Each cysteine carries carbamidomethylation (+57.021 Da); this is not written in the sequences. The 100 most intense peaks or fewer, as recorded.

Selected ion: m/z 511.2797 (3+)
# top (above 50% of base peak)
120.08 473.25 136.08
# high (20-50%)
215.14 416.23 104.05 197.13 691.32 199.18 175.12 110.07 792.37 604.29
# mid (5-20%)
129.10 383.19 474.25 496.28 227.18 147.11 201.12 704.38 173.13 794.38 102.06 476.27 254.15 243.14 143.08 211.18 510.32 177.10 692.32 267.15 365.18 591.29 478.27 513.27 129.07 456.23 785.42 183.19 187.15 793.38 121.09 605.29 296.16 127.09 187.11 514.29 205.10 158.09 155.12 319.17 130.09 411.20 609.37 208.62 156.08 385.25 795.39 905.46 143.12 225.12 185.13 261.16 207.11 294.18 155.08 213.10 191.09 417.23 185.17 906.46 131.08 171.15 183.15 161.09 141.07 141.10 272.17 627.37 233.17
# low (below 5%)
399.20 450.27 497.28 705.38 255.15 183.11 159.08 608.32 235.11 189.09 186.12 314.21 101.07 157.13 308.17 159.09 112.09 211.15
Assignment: EIASILLTSMGPSGR
ID confidence: confident
Modifications: none | Molecular formula: C65H114N18O22S | Precursor error: +6.3 ppm | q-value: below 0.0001 | Source protein: T-complex protein 1 subunit theta (CCT8, P47828) | Protein positions: 37-51 | Organism: Candida albicans | Observed mass: 1530.817 Da | Order taken from the database: E1-I2, A3-I5, S13-G14
Interpreted peaks:
| m/z | ion |
|---|---|
| 102.06 | a1 |
| 104.05 | imm(M) |
| 112.09 | imm(R-NH3) |
| 158.09 | y1-NH3 |
| 175.12 | y1 |
| 208.62 | y4++ |
| 215.14 | a2 |
| 225.12 | b2-H2O |
| 243.14 | b2 |
| 296.16 | b3-H2O |
| 314.21 | SIL internal |
| 319.17 | y3 |
| 383.19 | b4-H2O |
| 385.25 | IASI internal |
| 399.20 | y4-NH3 |
| 416.23 | y4 |
| 417.23 | y4 isotope |
| 456.23 | y5-NH3 |
| 473.25 | y5 |
| 474.25 | y5 isotope |
| 496.28 | b5-H2O |
| 497.28 | b5-H2O isotope |
| 514.29 | b5 |
| 604.29 | y6 |
| 605.29 | y6 isotope |
| 627.37 | b6 |
| 691.32 | y7 |
| 692.32 | y7 isotope |
| 792.37 | y8 |
| 793.38 | y8 isotope |
| 905.46 | y9 |
| 906.46 | y9 isotope |

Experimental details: Sample origin: Candida albicans. Sample conditions: material: isolated mitochondria; extract: FASP trypsin digest. Digestion protease: trypsin. Measured on LTQ Orbitrap Elite (HCD).